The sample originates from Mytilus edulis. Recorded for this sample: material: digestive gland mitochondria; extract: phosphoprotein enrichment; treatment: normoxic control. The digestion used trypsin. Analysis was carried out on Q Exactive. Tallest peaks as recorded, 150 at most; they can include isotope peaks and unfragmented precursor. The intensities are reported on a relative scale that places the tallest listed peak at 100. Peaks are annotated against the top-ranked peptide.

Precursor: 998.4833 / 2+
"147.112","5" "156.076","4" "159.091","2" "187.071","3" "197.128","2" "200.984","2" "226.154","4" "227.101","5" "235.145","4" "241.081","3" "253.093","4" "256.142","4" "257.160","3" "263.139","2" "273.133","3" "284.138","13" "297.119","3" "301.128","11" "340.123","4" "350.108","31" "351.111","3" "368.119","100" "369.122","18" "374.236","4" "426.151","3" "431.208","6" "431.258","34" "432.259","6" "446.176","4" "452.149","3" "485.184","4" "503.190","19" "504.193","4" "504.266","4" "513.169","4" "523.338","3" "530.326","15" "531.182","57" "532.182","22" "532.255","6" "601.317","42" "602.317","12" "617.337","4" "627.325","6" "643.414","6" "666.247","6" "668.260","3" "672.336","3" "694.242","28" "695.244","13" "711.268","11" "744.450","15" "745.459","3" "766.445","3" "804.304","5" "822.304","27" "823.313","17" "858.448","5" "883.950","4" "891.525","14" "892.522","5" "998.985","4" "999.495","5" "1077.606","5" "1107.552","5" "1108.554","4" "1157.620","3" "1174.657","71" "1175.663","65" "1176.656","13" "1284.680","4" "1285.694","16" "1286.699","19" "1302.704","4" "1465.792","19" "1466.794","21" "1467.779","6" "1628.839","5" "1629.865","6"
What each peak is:
* 147.112 = y1
* 374.236 = y4
* 431.258 = y5
* 530.326 = y6
* 643.414 = y7
* 744.450 = y8
* 891.525 = y9
* 1077.606 = y10
* 1174.657 = y11
* 1302.704 = y12
* 1465.792 = y13
* 1628.839 = y14
* 368.119 = b3
* 531.182 = b4
* 694.242 = b5
* 822.304 = b6
* 1157.620 = y11-NH3
* 1285.694 = y12-NH3
* 350.108 = b3-H2O
* 513.169 = b4-H2O
* 340.123 = a3
* 503.190 = a4
* 666.247 = a5
* 253.093 = int(DH)
* 256.142 = int(PW-CO)
* 273.133 = int(HY-CO)
* 284.138 = int(PW)
* 301.128 = int(HY)
* 431.208 = int(PWF)
* 532.255 = int(PWFT)
* 159.091 = W immonium
* 351.111 = b3-H2O isotope
* 369.122 = b3 isotope
* 432.259 = y5 isotope
* 504.193 = a4 isotope
* 532.182 = b4 isotope
* 695.244 = b5 isotope
* 745.459 = y8 isotope
* 823.313 = b6 isotope
* 892.522 = y9 isotope
* 1175.663 = y11 isotope
* 1176.656 = y11 2nd isotope
* 1286.699 = y12-NH3 isotope
* 1466.794 = y13 isotope
Proposed sequence: DDHYYQPWFTLVGGGIK
Confidence: confident, 99%
Next best: n/a
Chemical formula: C95H130N22O26
Error: -0.3 ppm
Share of listed intensity explained: 80%
Bonds covered: 12 of 16
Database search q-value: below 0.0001
Precursor neutral mass: 1994.952 Da